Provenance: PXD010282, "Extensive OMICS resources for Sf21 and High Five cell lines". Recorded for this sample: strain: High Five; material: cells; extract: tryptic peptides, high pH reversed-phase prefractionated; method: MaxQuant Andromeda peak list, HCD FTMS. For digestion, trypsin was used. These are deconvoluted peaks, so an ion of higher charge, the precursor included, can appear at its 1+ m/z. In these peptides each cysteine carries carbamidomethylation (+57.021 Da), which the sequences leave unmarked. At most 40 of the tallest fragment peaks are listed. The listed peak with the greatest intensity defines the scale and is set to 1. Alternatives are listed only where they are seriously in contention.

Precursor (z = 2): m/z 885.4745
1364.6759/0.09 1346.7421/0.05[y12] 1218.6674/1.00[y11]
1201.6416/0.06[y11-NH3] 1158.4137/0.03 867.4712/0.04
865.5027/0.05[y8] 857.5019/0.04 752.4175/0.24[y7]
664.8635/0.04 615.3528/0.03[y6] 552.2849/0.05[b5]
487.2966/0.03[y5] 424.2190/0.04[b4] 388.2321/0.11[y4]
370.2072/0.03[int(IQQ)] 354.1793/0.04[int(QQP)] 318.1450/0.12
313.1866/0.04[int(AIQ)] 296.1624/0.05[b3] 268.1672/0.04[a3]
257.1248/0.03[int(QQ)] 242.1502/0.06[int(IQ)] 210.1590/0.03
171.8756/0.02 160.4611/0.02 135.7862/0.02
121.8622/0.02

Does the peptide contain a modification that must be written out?
Yes. On the peptide: cyclisation to pyroglutamate on the N-terminus.

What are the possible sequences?
(pyro)-QAIQQPQQIHQVGGVR (99%)